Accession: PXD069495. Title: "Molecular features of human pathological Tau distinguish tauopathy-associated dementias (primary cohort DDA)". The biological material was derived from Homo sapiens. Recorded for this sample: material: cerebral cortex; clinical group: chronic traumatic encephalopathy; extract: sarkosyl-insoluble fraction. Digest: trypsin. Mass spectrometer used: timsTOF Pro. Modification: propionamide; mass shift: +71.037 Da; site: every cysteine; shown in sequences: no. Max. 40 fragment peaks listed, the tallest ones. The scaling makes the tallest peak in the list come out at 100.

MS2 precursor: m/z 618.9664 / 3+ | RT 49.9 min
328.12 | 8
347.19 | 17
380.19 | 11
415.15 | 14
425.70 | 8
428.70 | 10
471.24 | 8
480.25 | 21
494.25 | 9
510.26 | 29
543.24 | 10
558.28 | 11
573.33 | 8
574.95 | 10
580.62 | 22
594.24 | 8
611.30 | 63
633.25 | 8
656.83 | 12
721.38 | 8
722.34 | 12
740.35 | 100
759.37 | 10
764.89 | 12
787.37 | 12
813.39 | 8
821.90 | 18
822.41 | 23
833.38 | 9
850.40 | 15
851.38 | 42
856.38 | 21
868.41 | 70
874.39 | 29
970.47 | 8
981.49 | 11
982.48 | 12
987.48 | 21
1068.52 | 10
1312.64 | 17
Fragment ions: y3+ +EAK = 347.19 | y4+ +Y = 510.26 | y5+ +T = 611.30 | y6+ +E = 740.35 | y7+ +Q = 868.41 | y8+ +L = 981.49 | y9+ +S = 1068.52 | y11+ +PF = 1312.64 | y11++ = 656.83 | y14++ +DSK = 821.90 | y15+++ +P = 580.62 | b3+ +DPD = 328.12 | b4+ +S = 415.15 | b5+ +K = 543.24 | b7+ +PF = 787.37 | b8+ +S = 874.39 | b9+ +L = 987.48 | b9++ = 494.25 | b10++ +Q = 558.28 | y6-H2O+ = 722.34 | y7-H2O+ = 850.40 | y7-NH3+ = 851.38 | y7-H2O++ = 425.70 | y14-NH3++ = 813.39 | b8-H2O+ = 856.38 | b8-H2O++ = 428.70 | a7+ = 759.37 | y14++ isotope = 822.41
What it could be:
- DPDSKPFSLQETYEAK (0.99)
Modifications: none; Precursor error: +4.9 ppm; Share of listed intensity explained: 84%; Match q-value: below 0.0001; Observed mass: 1853.877 Da; Residues whose order the peaks leave open: P6-F7, E14-K16